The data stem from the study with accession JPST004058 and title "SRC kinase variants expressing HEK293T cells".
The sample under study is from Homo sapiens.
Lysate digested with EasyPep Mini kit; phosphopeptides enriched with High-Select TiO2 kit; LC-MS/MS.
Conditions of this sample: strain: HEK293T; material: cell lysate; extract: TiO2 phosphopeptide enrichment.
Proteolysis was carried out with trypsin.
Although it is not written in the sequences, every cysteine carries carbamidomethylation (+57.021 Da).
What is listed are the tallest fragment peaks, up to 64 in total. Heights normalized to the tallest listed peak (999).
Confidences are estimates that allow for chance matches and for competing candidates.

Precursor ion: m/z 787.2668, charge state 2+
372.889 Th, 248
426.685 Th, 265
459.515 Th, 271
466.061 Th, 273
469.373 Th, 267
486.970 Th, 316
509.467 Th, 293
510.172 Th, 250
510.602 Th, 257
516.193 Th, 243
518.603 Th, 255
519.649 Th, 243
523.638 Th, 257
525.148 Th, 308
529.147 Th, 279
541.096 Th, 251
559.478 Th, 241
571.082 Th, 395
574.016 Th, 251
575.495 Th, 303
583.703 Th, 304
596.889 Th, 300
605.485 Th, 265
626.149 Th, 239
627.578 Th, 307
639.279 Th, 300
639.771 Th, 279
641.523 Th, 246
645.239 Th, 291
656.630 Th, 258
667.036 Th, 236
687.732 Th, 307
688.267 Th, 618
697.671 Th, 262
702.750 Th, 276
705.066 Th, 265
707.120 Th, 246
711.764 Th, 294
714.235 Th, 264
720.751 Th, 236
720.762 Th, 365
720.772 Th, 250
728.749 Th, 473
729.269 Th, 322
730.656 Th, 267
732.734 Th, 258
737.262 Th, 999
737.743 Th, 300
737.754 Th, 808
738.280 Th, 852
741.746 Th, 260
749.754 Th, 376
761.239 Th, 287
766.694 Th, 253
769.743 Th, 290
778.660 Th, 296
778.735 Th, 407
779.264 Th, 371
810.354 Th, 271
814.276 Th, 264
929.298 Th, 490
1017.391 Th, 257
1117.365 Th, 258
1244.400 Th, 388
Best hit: EAEEGEDDRDS(ph)ANG
Reliability: favoured, 70%
Measured neutral mass: 1572.519 Da
Identified fragments: 814.276 y7 | 929.298 y8 | 1244.400 y11 | 516.193 b5 | 645.239 b6 | 749.754 b13++ | 1017.391 y10-H3PO4 | 714.235 y13-NH3++ | 738.280 p-H3PO4++